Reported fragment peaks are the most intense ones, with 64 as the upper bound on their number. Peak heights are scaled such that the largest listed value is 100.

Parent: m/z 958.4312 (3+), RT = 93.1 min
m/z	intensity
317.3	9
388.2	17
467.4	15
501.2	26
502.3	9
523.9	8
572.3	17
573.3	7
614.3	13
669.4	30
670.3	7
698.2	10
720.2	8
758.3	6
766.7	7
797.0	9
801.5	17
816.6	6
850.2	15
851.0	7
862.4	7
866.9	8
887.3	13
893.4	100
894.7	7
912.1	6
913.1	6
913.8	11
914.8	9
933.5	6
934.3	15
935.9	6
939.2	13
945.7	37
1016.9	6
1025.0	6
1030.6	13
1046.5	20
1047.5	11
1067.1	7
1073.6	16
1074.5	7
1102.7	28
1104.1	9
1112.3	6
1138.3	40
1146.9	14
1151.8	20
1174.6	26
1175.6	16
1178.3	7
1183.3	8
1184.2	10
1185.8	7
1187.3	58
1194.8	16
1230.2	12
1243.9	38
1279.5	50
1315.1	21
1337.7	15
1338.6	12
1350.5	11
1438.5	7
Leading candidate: [+229.1629]-LSAITM[+15.9949]ALQYGS[+79.9663]ES[+79.9663]EEDAALAAAR
Estimated confidence: 99%
Modified residues: a TMT 6/10/11-plex tag on the N-terminus, oxidation on M6, phosphorylation on S12 and phosphorylation on S14 | Formula: C112[13C]4H192N29[15N]O48P2S | Precursor error: -3.1 ppm | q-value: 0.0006 | Source protein: Protein polybromo-1 (PBRM1, Q86U86) | Protein positions: 342-365 | Organism: Homo sapiens
Peak assignments: 388.2 [y_4+], 467.4 [b_7++], 501.2 [y_5+ or b_3+], 523.9 [b_8++], 572.3 [y_6+], 573.3 [y_6+ isotope], 614.3 [b_4+], 669.4 [b_10++], 720.2 [y_14-H3PO4++], 758.3 [y_8+], 797.0 [b_13-H3PO4++], 801.5 [y_15-H3PO4++], 850.2 [y_15++], 862.4 [b_6+], 887.3 [y_9+], 933.5 [b_7+], 1046.5 [b_8+], 1047.5 [b_8+ isotope], 1067.1 [b_17-H3PO4++], 1102.7 [b_18-H3PO4++], 1138.3 [b_19-H3PO4++ or y_21-H3PO4++], 1151.8 [b_18++], 1174.6 [b_9+], 1175.6 [b_9+ isotope], 1187.3 [y_21++ or b_19++], 1194.8 [b_20-H3PO4++], 1230.2 [b_21-H3PO4++], 1243.9 [b_20++], 1279.5 [b_21++], 1337.7 [b_10+], 1338.6 [b_10+ isotope], 1350.5 [b_23++], 1438.5 [y_14-H3PO4+]

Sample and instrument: The biological material was derived from Homo sapiens. Conditions of this sample: strain: HEK293T; material: cells; extract: phosphopeptide enrichment (Fe-NTA); fraction: 6. The enzyme used for digestion was trypsin. Instrument and fragmentation method: Orbitrap Fusion Lumos, CID. Fragments were measured at unit resolution, so match them within 0.5 m/z.